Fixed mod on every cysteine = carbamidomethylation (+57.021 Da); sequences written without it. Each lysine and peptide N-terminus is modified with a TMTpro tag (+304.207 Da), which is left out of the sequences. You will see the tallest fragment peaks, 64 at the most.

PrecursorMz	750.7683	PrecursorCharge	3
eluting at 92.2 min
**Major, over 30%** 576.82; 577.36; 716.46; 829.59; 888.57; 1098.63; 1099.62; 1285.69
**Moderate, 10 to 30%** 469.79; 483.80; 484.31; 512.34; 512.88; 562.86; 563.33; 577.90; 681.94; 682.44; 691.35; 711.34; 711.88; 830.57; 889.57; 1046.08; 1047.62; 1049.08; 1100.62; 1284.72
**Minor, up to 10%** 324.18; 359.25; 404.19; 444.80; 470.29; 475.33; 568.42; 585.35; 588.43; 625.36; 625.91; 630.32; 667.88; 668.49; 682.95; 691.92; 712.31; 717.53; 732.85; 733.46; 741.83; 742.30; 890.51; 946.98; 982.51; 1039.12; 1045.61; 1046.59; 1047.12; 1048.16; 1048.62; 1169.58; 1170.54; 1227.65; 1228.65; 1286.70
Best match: VALQLHGEPLPGFVEALR
Confidence: 99%
Mods: only the fixed ones; Formula: C98[13C]7H169N25[15N]2O27; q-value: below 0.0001; Protein: Uroporphyrinogen-III synthase / response regulator (KY5_3114c, A0A291Q926); Protein positions: 153-170; Neutral mass: 2249.283 Da; Residues whose order the peaks leave open: P11-E15, A16-R18
Explained peaks: {"359.25": "y3", "404.19": "b1", "444.80": "y8 2+", "470.29": "y4-H2O", "475.33": "b2", "483.80": "b6 2+", "512.34": "b7 2+ or y14 3+", "576.82": "b8 2+", "588.43": "b3", "625.36": "b9 2+", "681.94": "b10 2+", "711.34": "y13 2+", "716.46": "b4", "717.53": "b4 13C", "829.59": "b5", "830.57": "b5 13C", "888.57": "y8", "889.57": "y8 13C", "1098.63": "y10", "1227.65": "y11", "1228.65": "y11 13C", "1284.72": "y12"}

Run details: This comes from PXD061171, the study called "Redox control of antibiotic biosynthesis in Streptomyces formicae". The material is from Streptomyces formicae. Sample conditions: material: whole-cell biomass; medium: SFM agar; time: 5 days growth. Proteins were cut into peptides with trypsin. The spectra come from Orbitrap Eclipse, and fragmentation was by CID. Fragment masses are of low resolution, good to about 0.5 m/z.